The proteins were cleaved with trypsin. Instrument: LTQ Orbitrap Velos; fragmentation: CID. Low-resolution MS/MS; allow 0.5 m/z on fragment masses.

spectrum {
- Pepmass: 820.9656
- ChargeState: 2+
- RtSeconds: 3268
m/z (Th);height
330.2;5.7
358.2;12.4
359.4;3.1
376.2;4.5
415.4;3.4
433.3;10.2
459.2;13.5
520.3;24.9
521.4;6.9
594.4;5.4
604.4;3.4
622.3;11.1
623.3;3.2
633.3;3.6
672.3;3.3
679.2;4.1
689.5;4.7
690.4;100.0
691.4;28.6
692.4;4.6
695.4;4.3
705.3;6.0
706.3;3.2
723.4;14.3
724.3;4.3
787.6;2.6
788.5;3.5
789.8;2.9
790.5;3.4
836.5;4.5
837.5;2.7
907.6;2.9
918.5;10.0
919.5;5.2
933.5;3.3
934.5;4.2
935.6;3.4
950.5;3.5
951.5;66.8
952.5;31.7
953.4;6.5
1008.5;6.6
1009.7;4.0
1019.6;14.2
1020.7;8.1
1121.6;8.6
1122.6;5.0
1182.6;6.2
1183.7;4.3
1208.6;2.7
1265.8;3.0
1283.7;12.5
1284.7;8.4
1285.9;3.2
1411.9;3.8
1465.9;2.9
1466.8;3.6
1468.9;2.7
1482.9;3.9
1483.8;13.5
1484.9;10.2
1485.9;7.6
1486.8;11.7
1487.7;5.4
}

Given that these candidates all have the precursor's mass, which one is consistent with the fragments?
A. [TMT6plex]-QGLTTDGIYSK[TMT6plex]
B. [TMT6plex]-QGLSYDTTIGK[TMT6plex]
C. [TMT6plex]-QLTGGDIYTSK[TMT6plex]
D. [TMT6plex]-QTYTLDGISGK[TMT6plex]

D, which is [TMT6plex]-QTYTLDGISGK[TMT6plex].

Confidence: 0.99
Assigned peaks:
330.2: a1
358.2: b1
359.4: b1 iso1
376.2: y1
433.3: y2
459.2: b2
520.3: y3
521.4: y3 iso1
594.4: a3
604.4: b3-H2O
622.3: b3
623.3: b3 iso1
672.3: y5-H2O
690.4: y5
691.4: y5 iso1
695.4: a4
705.3: b4-H2O
723.4: b4
724.3: b4 iso1
788.5: y6-NH3
836.5: b5
837.5: b5 iso1
918.5: y7
919.5: y7 iso1
933.5: b6-H2O
934.5: b6-NH3
951.5: b6
952.5: b6 iso1
1008.5: b7
1009.7: b7 iso1
1019.6: y8
1020.7: y8 iso1
1121.6: b8
1122.6: b8 iso1
1182.6: y9
1183.7: y9 iso1
1208.6: b9
1283.7: y10
1284.7: y10 iso1